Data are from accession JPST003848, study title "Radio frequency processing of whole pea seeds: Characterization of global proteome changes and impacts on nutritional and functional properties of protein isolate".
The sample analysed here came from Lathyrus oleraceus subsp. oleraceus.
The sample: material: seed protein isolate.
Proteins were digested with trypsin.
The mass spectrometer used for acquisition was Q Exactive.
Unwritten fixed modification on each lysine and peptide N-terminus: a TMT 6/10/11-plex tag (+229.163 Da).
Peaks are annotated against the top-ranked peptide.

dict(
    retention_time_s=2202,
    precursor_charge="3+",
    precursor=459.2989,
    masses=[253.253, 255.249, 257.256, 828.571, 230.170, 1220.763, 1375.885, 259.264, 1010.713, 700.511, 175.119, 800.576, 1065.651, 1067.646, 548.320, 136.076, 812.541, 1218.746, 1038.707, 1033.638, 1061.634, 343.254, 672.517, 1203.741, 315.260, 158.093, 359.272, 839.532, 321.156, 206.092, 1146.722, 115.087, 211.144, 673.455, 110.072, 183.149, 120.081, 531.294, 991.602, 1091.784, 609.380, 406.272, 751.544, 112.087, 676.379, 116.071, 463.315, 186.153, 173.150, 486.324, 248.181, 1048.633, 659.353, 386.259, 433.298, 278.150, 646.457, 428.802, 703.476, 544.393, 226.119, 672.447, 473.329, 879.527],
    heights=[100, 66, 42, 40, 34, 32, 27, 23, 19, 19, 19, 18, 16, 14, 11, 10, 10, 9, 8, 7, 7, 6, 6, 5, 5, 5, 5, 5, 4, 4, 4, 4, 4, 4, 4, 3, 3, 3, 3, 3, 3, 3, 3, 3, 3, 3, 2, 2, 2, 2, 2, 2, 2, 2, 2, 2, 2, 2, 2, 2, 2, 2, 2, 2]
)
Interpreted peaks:
ion	m/z
y_1+ +R	175.12
y_4+ +PLY	548.32
y_5+ +Q	676.38
y_6+ +K	1033.64
b_1+ +L	343.25
b_2+ +K	700.51
b_3+ +Q	828.57
b_4++ +P	463.32
b_5+ +L	1038.71
y_1-NH3+	158.09
y_2-NH3+	321.16
y_4-NH3+	531.29
y_5-NH3+	659.35
b_3-NH3++	406.27
a_1+	315.26
a_2+	672.52
a_3+	800.58
a_5+	1010.71
precursor+	1375.89
immonium R-NH3	112.09
immonium Y	136.08
tag ion	230.17
Suggested sequence: LKQPLYR
Certainty: high, 99%
PTMs: only the fixed ones; Error: -0.3 ppm; Share of listed intensity explained: 38%; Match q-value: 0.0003; Source protein: ATP citrate synthase (KIW84_014433, A0A9D5BMQ5)